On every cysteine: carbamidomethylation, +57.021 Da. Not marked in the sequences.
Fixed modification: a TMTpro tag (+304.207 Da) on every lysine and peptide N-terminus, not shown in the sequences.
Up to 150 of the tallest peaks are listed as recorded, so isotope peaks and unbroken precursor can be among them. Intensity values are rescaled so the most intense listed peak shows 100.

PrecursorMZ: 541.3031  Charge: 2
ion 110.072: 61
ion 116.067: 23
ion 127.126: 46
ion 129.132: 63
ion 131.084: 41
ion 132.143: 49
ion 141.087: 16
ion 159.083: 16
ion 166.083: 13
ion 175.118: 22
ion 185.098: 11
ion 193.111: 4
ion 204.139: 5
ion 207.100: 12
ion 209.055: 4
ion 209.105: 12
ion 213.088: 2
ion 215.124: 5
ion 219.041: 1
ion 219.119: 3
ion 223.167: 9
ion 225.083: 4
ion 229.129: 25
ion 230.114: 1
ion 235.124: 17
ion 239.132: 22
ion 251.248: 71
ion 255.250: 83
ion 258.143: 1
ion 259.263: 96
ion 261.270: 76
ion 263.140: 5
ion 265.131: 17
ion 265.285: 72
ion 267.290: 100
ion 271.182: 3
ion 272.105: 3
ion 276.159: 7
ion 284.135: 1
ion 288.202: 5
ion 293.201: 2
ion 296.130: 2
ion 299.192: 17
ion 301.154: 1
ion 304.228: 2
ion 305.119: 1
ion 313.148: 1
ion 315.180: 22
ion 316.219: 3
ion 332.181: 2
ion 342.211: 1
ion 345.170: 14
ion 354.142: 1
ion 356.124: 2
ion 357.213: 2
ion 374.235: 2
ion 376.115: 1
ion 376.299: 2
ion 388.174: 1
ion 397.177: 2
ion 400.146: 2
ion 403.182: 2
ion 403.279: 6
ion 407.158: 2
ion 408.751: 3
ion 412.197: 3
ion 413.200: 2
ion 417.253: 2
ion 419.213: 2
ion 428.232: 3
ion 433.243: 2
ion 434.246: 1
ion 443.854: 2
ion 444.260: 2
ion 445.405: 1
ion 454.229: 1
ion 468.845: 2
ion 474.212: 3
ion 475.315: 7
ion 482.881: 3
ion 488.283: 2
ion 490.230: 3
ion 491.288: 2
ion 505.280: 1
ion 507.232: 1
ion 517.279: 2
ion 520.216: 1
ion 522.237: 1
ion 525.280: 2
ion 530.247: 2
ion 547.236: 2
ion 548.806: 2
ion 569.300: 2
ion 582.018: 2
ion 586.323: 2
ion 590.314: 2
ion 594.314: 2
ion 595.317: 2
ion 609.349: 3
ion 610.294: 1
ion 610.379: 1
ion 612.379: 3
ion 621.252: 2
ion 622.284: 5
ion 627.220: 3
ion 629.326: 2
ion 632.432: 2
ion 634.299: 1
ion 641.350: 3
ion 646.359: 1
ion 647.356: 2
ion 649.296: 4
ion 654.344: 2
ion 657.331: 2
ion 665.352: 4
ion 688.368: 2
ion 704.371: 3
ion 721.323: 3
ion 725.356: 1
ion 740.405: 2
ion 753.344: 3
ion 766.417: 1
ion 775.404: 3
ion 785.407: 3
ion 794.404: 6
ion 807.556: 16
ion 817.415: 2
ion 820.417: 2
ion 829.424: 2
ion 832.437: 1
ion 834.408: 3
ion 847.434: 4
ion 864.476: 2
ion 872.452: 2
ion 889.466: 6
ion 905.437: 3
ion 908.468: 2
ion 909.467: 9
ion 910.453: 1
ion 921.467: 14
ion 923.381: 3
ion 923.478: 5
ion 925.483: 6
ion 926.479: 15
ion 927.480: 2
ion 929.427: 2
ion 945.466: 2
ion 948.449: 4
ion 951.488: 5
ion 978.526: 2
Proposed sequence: no confident match

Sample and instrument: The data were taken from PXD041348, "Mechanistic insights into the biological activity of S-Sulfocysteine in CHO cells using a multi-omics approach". Sample from Cricetulus griseus. Sample details: run type: fraction series; strain: CHO-K1 GS; material: cells; extract: tryptic peptides, high pH reversed-phase fraction; fraction: fraction 2. The protein sample was treated with trypsin for digestion. The peptides were measured on timsTOF Pro.